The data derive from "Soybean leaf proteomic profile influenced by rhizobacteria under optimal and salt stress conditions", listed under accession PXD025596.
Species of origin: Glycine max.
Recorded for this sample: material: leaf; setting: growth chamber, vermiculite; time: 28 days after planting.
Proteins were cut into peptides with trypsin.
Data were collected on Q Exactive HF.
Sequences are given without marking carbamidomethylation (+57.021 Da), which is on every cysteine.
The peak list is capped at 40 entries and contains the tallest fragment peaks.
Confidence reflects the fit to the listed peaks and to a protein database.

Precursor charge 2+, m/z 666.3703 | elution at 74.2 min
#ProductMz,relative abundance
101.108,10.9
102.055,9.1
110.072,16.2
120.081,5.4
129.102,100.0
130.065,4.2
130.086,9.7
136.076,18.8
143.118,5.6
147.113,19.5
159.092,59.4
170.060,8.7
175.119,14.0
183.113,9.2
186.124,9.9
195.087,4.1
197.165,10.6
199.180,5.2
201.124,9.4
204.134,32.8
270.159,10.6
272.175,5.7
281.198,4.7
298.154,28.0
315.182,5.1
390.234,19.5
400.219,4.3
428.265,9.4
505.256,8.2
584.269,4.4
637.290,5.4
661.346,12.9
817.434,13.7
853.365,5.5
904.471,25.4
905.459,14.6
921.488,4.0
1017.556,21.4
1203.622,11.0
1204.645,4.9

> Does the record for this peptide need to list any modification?
Negative.

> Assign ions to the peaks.
101.108 a1, 129.102 y1-H2O, 130.086 y1-NH3, 147.113 y1, 159.092 imm. W, 183.113 IS-H2O internal, 186.124 y2-H2O, 201.124 IS internal, 204.134 y2, 298.154 b2-NH3, 315.182 b2, 390.234 y4, 400.219 y9-H2O++, 428.265 b3, 505.256 y5, 661.346 y7, 817.434 y9, 904.471 y10, 1017.556 y11, 1203.622 y12

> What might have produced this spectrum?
{"KWISGVGVDSVGK": "99%"}

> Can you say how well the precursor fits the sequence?
The m/z should be 666.3695 in theory, so the error is +1.2 ppm.

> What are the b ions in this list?
b2 and b3.

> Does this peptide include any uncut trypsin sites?
The missed-cleavage count is 1, with no cut after K1.

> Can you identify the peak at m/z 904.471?
m/z 904.471 is due to y10, that is, the last 10 residues (SGVGVDSVGK), charge 1+.